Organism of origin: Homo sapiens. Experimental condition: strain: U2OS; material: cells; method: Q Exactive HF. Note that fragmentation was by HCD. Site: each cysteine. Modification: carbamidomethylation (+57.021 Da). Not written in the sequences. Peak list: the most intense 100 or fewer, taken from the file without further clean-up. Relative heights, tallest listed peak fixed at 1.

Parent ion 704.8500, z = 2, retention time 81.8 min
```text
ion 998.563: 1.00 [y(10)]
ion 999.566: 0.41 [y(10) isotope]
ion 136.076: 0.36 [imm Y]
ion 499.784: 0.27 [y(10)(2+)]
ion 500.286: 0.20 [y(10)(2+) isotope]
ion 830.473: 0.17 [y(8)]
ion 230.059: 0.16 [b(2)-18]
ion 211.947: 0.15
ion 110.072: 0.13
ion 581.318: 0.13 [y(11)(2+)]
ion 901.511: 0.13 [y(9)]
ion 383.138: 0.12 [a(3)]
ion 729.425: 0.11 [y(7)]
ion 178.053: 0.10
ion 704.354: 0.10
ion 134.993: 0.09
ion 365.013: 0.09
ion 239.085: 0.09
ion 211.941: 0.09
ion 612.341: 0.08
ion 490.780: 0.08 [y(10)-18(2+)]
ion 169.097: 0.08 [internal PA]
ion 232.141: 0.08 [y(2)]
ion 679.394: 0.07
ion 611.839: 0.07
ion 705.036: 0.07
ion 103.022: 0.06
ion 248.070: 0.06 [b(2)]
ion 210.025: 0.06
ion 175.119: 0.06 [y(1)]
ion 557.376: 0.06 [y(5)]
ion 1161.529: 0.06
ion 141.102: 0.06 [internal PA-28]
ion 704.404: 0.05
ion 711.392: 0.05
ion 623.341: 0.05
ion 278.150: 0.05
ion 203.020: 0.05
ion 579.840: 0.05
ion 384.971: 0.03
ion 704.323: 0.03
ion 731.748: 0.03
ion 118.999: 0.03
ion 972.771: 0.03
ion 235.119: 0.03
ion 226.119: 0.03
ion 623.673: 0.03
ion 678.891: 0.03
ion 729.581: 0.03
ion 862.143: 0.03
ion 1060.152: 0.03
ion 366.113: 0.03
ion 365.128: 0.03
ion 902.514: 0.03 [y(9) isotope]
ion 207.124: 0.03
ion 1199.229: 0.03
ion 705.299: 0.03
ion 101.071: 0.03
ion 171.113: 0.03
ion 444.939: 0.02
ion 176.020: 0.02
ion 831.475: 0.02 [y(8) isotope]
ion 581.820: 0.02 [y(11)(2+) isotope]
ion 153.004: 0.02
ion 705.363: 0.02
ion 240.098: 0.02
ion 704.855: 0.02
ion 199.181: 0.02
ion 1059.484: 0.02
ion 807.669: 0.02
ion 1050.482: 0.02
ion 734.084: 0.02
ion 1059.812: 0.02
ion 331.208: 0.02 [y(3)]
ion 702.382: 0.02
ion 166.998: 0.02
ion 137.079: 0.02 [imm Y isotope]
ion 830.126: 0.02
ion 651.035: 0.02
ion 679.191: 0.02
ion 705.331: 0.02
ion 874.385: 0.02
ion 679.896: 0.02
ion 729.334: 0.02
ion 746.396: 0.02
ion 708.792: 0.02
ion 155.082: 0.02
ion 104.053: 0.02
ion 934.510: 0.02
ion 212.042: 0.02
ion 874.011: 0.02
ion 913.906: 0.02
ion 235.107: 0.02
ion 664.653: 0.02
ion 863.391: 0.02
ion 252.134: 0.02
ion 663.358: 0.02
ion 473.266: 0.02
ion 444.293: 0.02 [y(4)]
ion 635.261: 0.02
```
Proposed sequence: SCYPATGDLLVGR
Chance of being right: 99%
Other possibilities: none
Precursor error: +2.7 ppm
Cleavages seen: 10 of 12
Protein match: Laminin subunit beta-2 (LAMB2, P55268)
Taxon: Homo sapiens